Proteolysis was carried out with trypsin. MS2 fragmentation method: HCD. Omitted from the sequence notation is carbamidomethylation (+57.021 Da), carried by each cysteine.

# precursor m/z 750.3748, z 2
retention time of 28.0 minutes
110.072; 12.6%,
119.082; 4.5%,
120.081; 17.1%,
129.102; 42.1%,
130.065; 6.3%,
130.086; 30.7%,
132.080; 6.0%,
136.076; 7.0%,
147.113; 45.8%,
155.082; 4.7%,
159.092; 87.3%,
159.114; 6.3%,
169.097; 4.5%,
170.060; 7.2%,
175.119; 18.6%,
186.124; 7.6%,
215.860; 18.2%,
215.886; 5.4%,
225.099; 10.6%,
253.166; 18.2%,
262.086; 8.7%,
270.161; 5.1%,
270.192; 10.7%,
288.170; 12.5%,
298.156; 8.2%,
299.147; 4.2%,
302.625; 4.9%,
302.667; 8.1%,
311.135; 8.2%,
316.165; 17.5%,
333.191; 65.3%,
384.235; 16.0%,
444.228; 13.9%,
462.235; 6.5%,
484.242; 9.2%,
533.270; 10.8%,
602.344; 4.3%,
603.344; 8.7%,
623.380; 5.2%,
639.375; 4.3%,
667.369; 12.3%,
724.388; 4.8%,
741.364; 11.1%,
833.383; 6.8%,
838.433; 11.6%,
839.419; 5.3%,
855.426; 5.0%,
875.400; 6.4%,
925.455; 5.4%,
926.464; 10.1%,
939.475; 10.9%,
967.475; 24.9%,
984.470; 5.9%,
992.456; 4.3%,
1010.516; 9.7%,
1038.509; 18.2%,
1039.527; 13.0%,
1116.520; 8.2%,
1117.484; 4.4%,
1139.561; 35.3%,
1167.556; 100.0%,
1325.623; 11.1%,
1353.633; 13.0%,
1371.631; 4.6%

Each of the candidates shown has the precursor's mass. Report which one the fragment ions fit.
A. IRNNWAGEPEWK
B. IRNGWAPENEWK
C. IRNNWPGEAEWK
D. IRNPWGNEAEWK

IRNPWGNEAEWK, listed as D. Tally of matched b and y ions: 9 for A, 9 for B, 13 for C and 16 for D.

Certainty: very strong
What each peak is: y1+ 147.113; y2+ 333.191; y3+ 462.235; y4+ 533.270; y7+ 833.383; y9+ 1116.520; b2+ 270.192; b3+ 384.235; b5+ 667.369; b6+ 724.388; b7+ 838.433; b8+ 967.475; b8++ 484.242; b9+ 1038.509; b10+ 1167.556; b11+ 1353.633; y1-H2O+ 129.102; y1-NH3+ 130.086; y2-NH3+ 316.165; y3-H2O+ 444.228; b2-NH3+ 253.166; a5+ 639.375; a8+ 939.475; a9+ 1010.516; a10+ 1139.561; precursor-H2O++ 741.364; immonium W 159.092